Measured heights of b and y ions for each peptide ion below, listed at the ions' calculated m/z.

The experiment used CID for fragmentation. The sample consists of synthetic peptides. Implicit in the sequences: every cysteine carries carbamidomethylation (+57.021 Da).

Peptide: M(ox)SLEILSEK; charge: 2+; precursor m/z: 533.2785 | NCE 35
235.075	39	b2+
238.639	1	y4++
276.155	6	y2+
348.159	32	b3+
363.187	57	y3+
416.245	3	y7++
459.761	6	y8++
476.271	49	y4+
477.201	30	b4+
589.356	54	y5+
590.285	24	b5+
703.370	15	b6+
718.398	100	y6+
790.401	2	b7+
831.482	67	y7+
918.514	16	y8+
919.444	9	b8+

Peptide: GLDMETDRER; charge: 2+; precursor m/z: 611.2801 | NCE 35
175.119	2	y1+
286.140	10	b3+
304.162	6	y2+
338.672	6	y5++
403.194	2	y6++
417.180	1	b4+
459.703	3	b8++
460.263	28	y3+
468.714	100	y7++
526.227	8	y8++
546.223	3	b5+
575.290	1	y4+
582.769	2	y9++
647.271	1	b6+
676.337	2	y5+
762.297	8	b7+
918.399	2	b8+
1047.441	13	b9+

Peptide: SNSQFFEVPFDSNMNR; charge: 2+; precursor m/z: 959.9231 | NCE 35
534.245	1	y4+
564.241	2	b5+
621.277	6	y5+
711.310	2	b6+
736.304	3	y6+
840.352	4	b7+
859.386	1	y14++
883.373	1	y7+
939.421	21	b8+
980.425	100	y8+
1079.494	17	y9+
1183.542	2	b10+
1208.536	9	y10+
1298.569	1	b11+
1355.605	9	y11+
1502.673	3	y12+

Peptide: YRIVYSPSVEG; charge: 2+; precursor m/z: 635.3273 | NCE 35
205.082	4	y2+
304.150	2	y3+
320.172	3	b2+
433.256	2	b3+
440.240	1	b7++
483.756	2	b8++
488.235	25	y5+
532.324	16	b4+
533.290	19	b9++
553.796	1	y10++
575.267	23	y6+
597.811	100	b10++
695.388	36	b5+
738.330	15	y7+
782.420	35	b6+
837.399	1	y8+
879.472	1	b7+
950.483	3	y9+
966.504	7	b8+
1065.573	45	b9+

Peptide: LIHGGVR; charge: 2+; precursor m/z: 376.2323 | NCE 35
175.119	2	y1+
227.175	4	b2+
239.642	1	b5++
263.148	100	y5++
319.690	9	y6++
331.209	3	y3+
364.234	10	b3+
388.230	17	y4+
525.289	23	y5+

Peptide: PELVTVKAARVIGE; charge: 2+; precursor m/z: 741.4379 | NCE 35
227.103	12	b2+
318.166	2	y3+
340.187	38	b3+
358.208	2	y7++
417.234	4	y4+
419.755	2	b8++
422.256	3	y8++
439.255	20	b4+
455.274	1	b9++
471.790	3	y9++
522.314	34	y10++
533.324	14	b10++
540.303	11	b5+
571.848	11	y11++
573.336	18	y5+
582.859	34	b11++
628.390	77	y12++
639.371	100	b6+
644.373	34	y6+
667.911	55	b13++
692.912	18	y13++
715.410	71	y7+
767.466	5	b7+
838.503	14	b8+
843.505	96	y8+
909.540	8	b9+
942.573	37	y9+
1043.621	81	y10+
1065.641	13	b10+
1142.689	18	y11+
1164.710	6	b11+
1255.773	7	y12+
1277.794	1	b12+
1334.815	2	b13+

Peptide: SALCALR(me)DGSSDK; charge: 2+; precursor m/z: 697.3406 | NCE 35
262.140	8	y2+
272.160	3	b3+
304.630	1	y6++
349.172	11	y3+
393.718	12	b7++
432.191	11	b4+
436.204	1	y4+
446.230	8	y8++
451.232	11	b8++
481.749	7	y9++
493.225	90	y5+
503.228	7	b5+
523.258	6	b10++
561.764	24	y10++
566.774	5	b11++
608.252	35	y6+
616.312	18	b6+
618.306	73	y11++
624.288	12	b12++
653.825	22	y12++
778.369	21	y7+
786.429	27	b7+
891.453	17	y8+
901.456	100	b8+
958.477	14	b9+
962.490	24	y9+
1045.510	22	b10+
1122.521	16	y10+
1132.542	17	b11+
1235.605	5	y11+
1247.568	56	b12+

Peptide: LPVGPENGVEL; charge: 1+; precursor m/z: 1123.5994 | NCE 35
464.287	4	b5+
531.277	5	y5+
593.329	27	b6+
707.372	23	b7+
757.373	42	y7+
764.394	15	b8+
814.394	100	y8+
863.462	70	b9+
913.463	17	y9+
992.505	88	b10+
1010.515	61	y10+

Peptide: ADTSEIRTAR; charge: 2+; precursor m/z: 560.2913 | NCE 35
175.119	2	y1+
347.204	2	y3+
416.735	1	y7++
467.259	100	y8++
524.773	1	y9++
945.464	3	b9+

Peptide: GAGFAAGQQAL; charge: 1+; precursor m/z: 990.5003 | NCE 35
331.198	1	y3+
404.193	2	b5+
459.256	3	y4+
475.230	4	b6+
516.278	8	y5+
532.251	4	b7+
587.315	19	y6+
658.352	16	y7+
660.310	22	b8+
788.369	48	b9+
805.420	10	y8+
859.406	100	b10+
862.442	13	y9+
933.479	1	y10+

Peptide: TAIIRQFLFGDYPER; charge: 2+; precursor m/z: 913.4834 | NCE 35
401.214	2	y3+
545.824	3	b9++
555.361	4	b5+
564.278	87	y4+
683.420	2	b6+
736.326	3	y6+
770.899	2	y12++
827.441	2	y13++
830.488	2	b7+
862.960	2	y14++
883.394	7	y7+
943.572	3	b8+
996.479	3	y8+
1090.641	3	b9+
1143.547	4	y9+
1147.662	2	b10+
1262.689	100	b11+
1271.605	5	y10+
1425.753	6	b12+
1427.707	1	y11+
1651.848	5	b14+

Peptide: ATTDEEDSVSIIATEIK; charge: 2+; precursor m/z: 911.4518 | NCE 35
389.167	5	b4+
490.287	9	y4+
518.209	2	b5+
561.324	26	y5+
647.252	4	b6+
674.408	29	y6+
762.279	9	b7+
787.492	11	y7+
825.409	8	y15++
849.311	6	b8+
874.524	100	y8+
875.933	39	y16++
948.379	29	b9+
973.593	13	y9+
1035.411	4	b10+
1060.625	14	y10+
1148.495	6	b11+
1175.652	16	y11+
1261.579	8	b12+
1304.694	11	y12+
1332.617	5	b13+
1433.664	6	b14+
1548.764	2	y14+
1562.707	2	b15+
1675.791	3	b16+